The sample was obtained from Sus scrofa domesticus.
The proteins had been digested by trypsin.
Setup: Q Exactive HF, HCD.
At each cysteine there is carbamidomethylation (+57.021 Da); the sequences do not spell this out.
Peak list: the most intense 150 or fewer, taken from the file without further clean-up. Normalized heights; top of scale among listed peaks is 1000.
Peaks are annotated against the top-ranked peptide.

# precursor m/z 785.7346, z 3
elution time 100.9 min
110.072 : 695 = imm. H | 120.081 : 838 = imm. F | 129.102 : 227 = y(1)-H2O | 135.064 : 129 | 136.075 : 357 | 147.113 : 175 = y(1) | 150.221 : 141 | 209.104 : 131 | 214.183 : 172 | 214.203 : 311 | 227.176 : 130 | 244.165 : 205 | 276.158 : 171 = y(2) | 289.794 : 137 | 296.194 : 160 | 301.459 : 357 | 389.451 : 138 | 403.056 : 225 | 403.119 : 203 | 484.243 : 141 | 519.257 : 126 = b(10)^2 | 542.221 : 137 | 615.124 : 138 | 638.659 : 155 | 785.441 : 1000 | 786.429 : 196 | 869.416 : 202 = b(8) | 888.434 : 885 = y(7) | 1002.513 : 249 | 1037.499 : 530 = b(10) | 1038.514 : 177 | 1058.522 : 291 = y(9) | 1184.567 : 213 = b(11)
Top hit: VSVHLMDSPAFLAVPEEKEEK [probable]
PTMs: none | Monoisotopic mass: 2354.1828 Da | Share of listed intensity explained: 47% | Bonds covered: 7 of 20 | Observed mass: 2354.182 Da | Order not fixed by the main ion series: V1-S8, P9-A10, A13-V14, P15-E19